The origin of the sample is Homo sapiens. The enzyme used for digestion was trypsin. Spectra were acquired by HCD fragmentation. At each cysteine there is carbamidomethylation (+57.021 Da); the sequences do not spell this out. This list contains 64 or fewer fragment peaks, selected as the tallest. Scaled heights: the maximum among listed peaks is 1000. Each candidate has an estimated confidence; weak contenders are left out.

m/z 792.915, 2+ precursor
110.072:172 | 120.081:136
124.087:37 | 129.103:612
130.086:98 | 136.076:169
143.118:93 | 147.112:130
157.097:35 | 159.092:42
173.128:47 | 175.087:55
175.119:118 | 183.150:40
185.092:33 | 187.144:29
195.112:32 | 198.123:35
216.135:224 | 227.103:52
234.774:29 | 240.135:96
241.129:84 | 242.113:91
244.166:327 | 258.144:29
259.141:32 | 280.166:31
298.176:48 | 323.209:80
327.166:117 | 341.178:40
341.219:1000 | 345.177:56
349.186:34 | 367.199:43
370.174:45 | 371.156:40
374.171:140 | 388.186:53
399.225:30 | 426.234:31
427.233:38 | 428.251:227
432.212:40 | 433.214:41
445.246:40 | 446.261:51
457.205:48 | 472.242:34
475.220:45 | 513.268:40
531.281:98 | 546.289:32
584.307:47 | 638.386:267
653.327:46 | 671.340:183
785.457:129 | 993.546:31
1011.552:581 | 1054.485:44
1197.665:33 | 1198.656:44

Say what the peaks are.
- imm(F), 120.081
- y1-H2O, 129.103
- y1-NH3, 130.086
- y1, 147.112
- internal SP-CO, 157.097
- internal SP, 185.092
- internal PP, 195.112
- internal PE, 227.103
- internal KE-H2O, 240.135
- b2-H2O, 241.129
- b2-NH3, 242.113
- y2, 244.166
- internal KE, 258.144
- b2, 259.141
- internal PLS-H2O, 280.166
- internal PLS, 298.176
- y3-H2O, 323.209
- internal KES-H2O, 327.166
- y3, 341.219
- internal KES, 345.177
- b3-H2O, 370.174
- b3-NH3, 371.156
- internal PEF, 374.171
- b3, 388.186
- y4, 428.251
- internal FPLS, 445.246
- b4-H2O, 457.205
- b4, 475.220
- internal PEFPL, 584.307
- y6, 638.386
- b6-H2O, 653.327
- b6, 671.340
- y7, 785.457
- y9-H2O, 993.546
- y9, 1011.552
- y11, 1197.665

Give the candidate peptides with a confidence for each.
(+43.01)-SKESVPEFPLSPPK [99%]

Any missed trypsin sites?
Yes: after K2 (1 in all).

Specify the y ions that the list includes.
y1, y2, y3, y4, y6, y7, y9 and y11.